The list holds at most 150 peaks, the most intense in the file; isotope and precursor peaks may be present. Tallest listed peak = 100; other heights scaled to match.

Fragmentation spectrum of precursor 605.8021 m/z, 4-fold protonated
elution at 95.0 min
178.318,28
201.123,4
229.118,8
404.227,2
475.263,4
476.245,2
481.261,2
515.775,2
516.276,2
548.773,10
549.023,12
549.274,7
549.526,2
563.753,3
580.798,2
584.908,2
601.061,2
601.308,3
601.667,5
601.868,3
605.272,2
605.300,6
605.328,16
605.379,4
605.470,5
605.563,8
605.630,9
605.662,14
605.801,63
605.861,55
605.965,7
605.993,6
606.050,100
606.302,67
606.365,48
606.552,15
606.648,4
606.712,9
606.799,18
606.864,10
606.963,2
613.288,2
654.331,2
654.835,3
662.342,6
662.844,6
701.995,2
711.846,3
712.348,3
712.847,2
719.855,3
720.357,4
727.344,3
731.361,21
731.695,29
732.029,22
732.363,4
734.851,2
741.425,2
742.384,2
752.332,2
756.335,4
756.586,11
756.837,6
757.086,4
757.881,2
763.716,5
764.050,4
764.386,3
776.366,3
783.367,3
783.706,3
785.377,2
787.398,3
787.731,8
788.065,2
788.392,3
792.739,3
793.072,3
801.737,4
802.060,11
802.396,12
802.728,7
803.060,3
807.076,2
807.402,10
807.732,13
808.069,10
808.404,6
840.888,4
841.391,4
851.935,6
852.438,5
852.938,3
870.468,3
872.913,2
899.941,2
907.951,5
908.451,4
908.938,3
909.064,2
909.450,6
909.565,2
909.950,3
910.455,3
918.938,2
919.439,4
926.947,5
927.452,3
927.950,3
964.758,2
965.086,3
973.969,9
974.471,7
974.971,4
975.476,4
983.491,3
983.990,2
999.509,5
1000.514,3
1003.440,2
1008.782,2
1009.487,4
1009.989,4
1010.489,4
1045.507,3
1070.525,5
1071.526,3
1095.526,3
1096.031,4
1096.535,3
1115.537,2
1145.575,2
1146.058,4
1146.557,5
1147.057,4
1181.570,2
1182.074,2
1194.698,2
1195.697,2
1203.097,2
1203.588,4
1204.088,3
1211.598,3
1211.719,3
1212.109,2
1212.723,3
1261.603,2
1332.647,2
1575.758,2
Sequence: DLPELREEDFAEIKDEAATTK
How sure: secure
Molecular formula: C104H166N26O40 | Calculated monoisotopic mass: 2419.1755 Da | Precursor mass error: +1.6 ppm | Explained intensity: 39% | Cleavages seen: 16 of 20 | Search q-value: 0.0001
Fragment matches:
p++++: 605.801
y19+++ 13C: 731.695
y19+++ 13C2: 732.029
y19+++: 731.361
p+++ 13C: 807.732
y19++++ 13C: 549.023
p+++: 807.402
p+++ 13C2: 808.069
y19++++: 548.773
c16++: 973.969
b2: 229.118
y19++++ 13C2: 549.274
c16++ 13C: 974.471
c15++: 909.450
p+++ 13C3: 808.404
y12++: 662.342
c14++: 851.935
y12++ 13C: 662.844
c14++ 13C: 852.438
c20++ 13C: 1146.557
y16++: 926.947
z20+++: 763.716
c8: 999.509
c17++: 1009.487
c17++ 13C: 1009.989
c17++ 13C2: 1010.489
z20+++ 13C: 764.050
z15++ 13C: 841.391
z15++: 840.888
y13++ 13C: 720.357
c19++ 13C: 1096.031
a2: 201.123
y19+++ 13C3: 732.363
z16++ 13C: 919.439
c16++ 13C3: 975.476
c20++: 1146.058
c20++ 13C2: 1147.057
c16++ 13C2: 974.971
z5: 475.263
y16++ 13C: 927.452
c14++ 13C2: 852.938
z13++ 13C: 712.348
z13++: 711.846
c15++ 13C: 909.950
y13++: 719.855
y16++ 13C2: 927.950
c7: 870.468
y17++: 983.491
z20+++ 13C2: 764.386
c19++: 1095.526
c8 13C: 1000.514
z14++: 776.366
z12++ 13C: 654.835
c19++ 13C2: 1096.535
c15++ 13C2: 910.455
z16++: 918.938
y17++ 13C: 983.990
c10: 1261.603
z4: 404.227
z11++: 580.798
z12++: 654.331
z13++ 13C2: 712.847
y19++++ 13C3: 549.526
c11: 1332.647
c6: 741.425

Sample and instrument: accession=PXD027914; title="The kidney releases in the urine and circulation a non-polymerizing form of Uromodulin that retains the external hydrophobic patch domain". The digest was prepared with trypsin. Which fragmentation method? EThcD.